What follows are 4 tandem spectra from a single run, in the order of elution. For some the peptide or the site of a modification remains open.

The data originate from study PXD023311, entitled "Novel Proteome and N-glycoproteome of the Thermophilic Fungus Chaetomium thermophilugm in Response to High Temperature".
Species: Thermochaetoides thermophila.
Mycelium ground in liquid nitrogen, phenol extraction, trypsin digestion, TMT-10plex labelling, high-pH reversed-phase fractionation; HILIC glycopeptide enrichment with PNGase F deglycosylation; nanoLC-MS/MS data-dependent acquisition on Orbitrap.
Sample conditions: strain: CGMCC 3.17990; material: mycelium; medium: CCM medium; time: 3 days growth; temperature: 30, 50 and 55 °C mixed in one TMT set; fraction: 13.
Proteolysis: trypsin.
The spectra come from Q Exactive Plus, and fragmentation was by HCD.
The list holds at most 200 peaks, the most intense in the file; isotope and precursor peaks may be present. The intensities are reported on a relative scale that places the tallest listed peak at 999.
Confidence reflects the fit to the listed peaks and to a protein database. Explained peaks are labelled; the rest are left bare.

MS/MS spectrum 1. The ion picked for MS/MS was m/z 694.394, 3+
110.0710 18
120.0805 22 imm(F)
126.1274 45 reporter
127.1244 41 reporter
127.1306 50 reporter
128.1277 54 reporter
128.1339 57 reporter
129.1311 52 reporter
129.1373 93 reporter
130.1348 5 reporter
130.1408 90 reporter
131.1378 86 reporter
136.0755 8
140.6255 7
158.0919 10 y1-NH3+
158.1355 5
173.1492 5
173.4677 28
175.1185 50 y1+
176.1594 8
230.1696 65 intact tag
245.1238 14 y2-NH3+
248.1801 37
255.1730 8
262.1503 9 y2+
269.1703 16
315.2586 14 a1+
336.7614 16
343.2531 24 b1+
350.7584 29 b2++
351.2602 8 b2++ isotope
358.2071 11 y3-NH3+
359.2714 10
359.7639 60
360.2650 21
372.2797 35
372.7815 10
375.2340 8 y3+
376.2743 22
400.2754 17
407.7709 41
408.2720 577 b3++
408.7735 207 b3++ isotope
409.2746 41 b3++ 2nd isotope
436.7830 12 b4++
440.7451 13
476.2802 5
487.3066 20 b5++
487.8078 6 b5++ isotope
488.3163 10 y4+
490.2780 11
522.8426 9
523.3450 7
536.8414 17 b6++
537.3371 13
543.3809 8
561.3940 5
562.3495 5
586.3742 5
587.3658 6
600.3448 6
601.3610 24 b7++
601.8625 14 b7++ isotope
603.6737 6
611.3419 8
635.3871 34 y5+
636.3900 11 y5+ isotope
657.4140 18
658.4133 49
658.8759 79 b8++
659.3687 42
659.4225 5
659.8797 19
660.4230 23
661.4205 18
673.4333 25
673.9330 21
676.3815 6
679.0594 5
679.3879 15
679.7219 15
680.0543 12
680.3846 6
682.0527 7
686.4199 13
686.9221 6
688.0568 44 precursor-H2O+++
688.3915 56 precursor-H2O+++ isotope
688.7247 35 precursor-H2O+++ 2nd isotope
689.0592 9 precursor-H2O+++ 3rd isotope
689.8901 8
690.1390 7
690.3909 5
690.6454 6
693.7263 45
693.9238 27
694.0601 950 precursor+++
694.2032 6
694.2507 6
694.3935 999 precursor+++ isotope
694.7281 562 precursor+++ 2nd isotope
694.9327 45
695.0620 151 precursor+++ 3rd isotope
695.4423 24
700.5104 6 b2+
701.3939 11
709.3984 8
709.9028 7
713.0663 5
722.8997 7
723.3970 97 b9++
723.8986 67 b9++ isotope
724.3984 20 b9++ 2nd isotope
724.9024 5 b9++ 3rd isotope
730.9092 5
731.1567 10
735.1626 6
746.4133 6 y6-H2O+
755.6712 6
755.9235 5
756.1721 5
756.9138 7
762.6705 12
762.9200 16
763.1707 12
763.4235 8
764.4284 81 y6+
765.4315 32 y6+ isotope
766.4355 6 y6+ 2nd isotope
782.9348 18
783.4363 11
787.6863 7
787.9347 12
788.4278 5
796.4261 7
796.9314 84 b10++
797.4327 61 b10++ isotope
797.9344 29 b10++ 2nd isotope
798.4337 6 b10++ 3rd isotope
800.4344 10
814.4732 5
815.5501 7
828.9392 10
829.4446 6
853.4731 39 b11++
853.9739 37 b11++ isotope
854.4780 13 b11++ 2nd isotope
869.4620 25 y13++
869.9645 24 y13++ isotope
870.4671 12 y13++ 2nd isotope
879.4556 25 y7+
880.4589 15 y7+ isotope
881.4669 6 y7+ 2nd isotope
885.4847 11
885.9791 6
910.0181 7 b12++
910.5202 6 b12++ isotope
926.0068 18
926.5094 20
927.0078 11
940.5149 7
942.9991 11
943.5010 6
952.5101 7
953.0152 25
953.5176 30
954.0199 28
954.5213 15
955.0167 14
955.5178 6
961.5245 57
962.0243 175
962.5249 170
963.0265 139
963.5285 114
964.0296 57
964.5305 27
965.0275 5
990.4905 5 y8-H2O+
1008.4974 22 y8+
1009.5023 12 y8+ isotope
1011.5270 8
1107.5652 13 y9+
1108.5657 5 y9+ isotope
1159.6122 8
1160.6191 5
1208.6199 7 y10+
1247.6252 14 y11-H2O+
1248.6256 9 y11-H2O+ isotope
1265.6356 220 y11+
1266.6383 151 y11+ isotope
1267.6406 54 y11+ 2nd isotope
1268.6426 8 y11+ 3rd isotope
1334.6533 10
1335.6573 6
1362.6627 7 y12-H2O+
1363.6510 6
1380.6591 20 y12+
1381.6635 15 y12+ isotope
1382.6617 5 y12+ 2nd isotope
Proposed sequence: (tmt)-LK(tmt)N(deam)GTVEDEFLLSR via the M+1 peak
Estimated probability: 90%
PTMs: a TMT 6/10/11-plex tag on the N-terminus, a TMT 6/10/11-plex tag on K2 and deamidation on N3; Intensity explained: 73%; Measured neutral mass: 2080.160 Da (M+1 peak)

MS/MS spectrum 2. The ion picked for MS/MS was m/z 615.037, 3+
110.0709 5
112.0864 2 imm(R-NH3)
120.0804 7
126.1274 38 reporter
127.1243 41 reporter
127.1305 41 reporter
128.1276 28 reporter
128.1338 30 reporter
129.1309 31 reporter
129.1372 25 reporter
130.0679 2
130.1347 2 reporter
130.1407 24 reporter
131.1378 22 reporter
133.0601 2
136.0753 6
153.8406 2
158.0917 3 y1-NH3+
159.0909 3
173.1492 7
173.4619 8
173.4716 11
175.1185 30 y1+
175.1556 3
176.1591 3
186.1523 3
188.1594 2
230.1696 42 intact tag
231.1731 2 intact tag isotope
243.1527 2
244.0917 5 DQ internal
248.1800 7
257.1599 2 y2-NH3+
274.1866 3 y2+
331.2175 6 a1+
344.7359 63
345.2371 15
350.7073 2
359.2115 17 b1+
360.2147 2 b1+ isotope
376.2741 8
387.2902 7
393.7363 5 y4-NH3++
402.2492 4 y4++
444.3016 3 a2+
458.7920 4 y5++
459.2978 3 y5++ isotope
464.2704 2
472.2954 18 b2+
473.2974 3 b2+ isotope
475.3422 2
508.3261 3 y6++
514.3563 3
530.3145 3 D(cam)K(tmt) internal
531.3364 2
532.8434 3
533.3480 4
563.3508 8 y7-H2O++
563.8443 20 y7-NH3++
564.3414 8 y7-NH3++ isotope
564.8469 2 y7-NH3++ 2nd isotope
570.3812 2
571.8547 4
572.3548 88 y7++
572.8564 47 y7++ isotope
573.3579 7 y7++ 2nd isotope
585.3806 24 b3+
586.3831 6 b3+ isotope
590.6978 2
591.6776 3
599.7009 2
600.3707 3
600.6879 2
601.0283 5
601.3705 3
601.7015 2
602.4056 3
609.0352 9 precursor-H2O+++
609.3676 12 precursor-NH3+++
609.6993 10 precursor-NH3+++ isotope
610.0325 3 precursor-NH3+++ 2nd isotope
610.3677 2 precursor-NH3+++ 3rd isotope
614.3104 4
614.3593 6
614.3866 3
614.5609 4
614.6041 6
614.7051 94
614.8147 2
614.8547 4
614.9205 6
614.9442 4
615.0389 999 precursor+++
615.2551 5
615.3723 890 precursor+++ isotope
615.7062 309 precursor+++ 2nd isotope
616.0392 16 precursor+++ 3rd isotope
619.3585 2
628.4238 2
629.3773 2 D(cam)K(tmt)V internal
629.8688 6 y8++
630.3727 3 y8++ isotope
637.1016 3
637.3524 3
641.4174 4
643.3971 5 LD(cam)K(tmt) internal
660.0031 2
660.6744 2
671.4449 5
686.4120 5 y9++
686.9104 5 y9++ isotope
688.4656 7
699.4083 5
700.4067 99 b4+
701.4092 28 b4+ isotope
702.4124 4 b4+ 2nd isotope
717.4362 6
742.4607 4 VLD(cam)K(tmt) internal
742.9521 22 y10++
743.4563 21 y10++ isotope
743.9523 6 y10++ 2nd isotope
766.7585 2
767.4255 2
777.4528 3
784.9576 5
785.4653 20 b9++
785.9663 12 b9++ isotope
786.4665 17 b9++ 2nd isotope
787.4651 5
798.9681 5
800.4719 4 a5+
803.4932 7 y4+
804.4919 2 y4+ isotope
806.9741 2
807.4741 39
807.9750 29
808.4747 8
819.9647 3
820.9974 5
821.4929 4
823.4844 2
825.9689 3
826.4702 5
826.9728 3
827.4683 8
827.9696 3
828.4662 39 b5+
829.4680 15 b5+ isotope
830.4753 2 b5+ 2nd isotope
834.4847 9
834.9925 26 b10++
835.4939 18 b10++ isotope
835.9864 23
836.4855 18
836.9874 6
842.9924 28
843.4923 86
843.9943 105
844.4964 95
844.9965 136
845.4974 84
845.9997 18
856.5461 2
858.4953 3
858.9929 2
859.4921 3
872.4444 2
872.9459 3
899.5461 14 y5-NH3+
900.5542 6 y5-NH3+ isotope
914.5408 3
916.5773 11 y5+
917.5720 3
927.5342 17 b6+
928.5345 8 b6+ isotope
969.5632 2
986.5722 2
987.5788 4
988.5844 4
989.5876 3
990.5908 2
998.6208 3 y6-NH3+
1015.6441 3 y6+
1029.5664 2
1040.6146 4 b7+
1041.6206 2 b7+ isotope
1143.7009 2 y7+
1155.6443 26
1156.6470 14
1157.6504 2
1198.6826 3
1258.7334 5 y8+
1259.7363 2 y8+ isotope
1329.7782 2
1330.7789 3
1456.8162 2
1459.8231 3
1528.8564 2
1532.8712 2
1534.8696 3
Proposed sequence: (tmt)-ELIDQVLD(cam)K(tmt)VR
Estimated probability: 40%
Other contenders: something else, probability 60%
Measured neutral mass: 1842.089 Da

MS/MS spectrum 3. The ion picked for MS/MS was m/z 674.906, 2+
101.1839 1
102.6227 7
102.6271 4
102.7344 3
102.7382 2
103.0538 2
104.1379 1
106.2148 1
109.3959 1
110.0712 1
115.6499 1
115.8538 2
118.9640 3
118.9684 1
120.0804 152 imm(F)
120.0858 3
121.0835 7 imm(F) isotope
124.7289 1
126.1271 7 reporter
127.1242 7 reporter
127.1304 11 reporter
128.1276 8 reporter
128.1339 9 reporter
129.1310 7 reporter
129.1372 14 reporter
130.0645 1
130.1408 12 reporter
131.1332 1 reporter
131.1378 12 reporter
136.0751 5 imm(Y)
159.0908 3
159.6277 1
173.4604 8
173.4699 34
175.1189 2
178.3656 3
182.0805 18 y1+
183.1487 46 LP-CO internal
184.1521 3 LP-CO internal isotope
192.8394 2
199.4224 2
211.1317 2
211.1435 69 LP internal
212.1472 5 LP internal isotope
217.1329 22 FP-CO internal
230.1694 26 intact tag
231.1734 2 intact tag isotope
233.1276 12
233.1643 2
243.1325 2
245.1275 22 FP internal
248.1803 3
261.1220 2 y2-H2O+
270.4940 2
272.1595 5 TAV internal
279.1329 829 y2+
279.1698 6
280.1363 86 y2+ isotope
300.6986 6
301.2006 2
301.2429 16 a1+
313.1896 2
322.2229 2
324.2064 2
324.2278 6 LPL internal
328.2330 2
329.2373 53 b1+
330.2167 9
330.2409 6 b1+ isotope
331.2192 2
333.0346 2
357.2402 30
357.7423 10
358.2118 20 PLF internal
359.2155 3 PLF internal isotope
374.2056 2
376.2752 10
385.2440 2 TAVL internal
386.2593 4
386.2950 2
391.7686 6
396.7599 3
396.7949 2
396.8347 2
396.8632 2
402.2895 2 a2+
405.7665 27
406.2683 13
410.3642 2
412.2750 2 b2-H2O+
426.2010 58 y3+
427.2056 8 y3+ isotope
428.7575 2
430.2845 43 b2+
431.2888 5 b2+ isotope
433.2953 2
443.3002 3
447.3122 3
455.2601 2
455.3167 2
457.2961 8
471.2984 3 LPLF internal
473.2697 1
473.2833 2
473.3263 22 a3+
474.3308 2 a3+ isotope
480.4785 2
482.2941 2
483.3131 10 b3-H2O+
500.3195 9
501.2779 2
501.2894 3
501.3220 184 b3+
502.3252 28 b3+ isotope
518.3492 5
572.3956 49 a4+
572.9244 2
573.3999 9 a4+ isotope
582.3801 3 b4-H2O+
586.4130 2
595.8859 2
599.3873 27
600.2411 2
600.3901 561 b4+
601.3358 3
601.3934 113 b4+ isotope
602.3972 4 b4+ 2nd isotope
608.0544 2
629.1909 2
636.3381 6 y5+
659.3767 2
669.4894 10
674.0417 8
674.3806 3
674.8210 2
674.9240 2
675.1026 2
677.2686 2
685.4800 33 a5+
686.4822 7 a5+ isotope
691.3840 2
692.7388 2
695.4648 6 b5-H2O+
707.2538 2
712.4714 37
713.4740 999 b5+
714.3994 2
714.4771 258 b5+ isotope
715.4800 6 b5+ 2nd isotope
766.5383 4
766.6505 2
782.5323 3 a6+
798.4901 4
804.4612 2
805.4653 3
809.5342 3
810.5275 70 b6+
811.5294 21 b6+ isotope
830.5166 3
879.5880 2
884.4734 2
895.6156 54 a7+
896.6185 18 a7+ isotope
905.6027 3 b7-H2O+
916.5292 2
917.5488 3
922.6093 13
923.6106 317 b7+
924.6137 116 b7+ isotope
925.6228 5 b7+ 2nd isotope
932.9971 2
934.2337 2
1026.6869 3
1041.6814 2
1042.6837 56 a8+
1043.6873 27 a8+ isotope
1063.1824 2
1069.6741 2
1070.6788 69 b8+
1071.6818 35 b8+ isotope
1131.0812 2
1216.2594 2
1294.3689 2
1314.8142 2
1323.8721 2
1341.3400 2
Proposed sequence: (tmt)-VTAVLPLFPY
Estimated probability: 99%
PTMs: a TMT 6/10/11-plex tag on the N-terminus; Intensity explained: 91%; Measured neutral mass: 1347.797 Da; Termini: one end was not made by the enzyme

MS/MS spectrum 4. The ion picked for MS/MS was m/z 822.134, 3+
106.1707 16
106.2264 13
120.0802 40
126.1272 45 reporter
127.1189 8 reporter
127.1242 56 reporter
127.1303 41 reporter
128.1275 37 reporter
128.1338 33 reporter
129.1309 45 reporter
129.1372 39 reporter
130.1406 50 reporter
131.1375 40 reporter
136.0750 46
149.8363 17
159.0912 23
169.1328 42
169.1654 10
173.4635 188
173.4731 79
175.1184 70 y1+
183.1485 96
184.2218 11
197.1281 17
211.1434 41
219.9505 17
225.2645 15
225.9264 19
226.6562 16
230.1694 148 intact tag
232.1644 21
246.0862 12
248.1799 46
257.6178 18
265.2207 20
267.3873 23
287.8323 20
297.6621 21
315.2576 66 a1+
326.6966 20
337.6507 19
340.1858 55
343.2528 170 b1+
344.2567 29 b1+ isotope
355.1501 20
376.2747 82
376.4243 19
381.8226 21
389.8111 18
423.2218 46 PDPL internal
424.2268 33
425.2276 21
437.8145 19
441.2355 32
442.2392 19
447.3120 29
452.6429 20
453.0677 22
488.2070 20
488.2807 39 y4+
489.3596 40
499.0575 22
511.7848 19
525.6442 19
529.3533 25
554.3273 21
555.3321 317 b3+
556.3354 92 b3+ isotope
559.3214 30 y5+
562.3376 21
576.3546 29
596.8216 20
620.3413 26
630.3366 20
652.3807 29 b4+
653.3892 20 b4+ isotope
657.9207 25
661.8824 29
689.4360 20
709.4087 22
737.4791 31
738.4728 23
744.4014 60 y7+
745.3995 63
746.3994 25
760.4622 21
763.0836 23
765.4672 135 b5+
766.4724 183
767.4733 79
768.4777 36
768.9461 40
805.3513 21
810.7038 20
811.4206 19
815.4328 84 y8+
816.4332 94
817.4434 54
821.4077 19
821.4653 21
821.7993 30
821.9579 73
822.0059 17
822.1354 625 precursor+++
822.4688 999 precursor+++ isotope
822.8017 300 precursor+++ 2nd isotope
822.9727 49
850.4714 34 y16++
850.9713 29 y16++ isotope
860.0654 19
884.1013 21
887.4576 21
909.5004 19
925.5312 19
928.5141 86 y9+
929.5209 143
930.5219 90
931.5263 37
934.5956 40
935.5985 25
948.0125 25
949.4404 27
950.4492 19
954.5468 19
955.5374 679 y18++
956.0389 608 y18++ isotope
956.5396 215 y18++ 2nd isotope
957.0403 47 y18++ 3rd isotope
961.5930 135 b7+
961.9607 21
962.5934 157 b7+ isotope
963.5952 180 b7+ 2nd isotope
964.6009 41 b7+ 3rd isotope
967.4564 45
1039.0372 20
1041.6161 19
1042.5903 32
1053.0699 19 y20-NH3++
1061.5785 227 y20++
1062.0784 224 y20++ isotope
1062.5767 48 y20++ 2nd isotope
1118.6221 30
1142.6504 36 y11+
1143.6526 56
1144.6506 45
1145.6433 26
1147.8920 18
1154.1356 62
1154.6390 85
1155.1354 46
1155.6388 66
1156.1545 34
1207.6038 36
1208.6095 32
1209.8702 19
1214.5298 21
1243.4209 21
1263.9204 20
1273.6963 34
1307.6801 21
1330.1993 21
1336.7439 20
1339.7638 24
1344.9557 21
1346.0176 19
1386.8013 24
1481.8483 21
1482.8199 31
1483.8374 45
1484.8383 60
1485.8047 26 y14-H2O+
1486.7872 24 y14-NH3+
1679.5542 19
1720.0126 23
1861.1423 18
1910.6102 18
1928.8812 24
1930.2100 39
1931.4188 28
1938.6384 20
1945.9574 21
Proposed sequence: (tmt)-LPDPLPVPIETLIANAAALER with a sodium ion in place of a proton (+21.982 Da) (unlocalised)
Estimated probability: 90%
Measured neutral mass: 2463.380 Da